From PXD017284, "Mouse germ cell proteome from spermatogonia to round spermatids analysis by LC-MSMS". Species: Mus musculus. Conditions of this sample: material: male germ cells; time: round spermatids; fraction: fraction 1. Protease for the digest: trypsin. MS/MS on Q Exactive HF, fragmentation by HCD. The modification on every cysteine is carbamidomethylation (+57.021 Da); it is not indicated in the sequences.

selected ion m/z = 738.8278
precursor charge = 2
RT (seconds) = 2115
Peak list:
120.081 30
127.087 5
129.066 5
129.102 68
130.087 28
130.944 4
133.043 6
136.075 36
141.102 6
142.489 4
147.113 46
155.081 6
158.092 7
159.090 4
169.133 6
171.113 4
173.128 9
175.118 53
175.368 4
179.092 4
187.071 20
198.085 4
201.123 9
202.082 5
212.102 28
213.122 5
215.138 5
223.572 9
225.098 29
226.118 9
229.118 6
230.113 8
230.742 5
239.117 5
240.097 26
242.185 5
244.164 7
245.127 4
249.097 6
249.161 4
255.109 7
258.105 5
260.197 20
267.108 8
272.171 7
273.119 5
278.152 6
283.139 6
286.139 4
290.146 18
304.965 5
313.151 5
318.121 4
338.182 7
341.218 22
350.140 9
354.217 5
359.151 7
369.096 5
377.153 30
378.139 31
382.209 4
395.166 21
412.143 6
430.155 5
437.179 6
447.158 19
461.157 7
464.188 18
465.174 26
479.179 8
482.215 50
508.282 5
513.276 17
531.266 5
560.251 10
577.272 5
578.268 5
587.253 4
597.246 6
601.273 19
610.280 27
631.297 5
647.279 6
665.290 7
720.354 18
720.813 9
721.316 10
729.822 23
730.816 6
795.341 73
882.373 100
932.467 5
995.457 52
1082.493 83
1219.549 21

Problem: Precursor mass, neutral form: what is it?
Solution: 1475.641 Da, which is the difference m/z − 1.00728 multiplied by 2.

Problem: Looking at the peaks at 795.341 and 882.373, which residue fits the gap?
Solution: The difference is 87.032, which corresponds to serine (S), residue mass 87.032.

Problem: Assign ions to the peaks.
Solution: y1 175.118; y3 482.215; y4 597.246; y6 795.341; y7 882.373; y9 1082.493; y10 1219.549; y10(2+) 610.280; b2 258.105; b3 395.166; b9 995.457; y1-NH3 158.092; y2-NH3 318.121; y10-H2O(2+) 601.273; b2-H2O 240.097; b3-H2O 377.153; b3-NH3 378.139; b4-H2O 464.188; b4-NH3 465.174; b5-H2O 577.272; b6-NH3 665.290; a2 230.113; parent-H2O(2+) 729.822; internal SI-CO 173.128; internal SI 201.123; internal HS 225.098; internal EH-H2O 249.097; internal EH 267.108; internal SPT 286.139; internal HSI 338.182; F immonium 120.081; C(cam) immonium 133.043

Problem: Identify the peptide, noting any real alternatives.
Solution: QEHSISPTDFCR [99%]

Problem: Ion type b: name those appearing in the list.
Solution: b2, b3 and b9.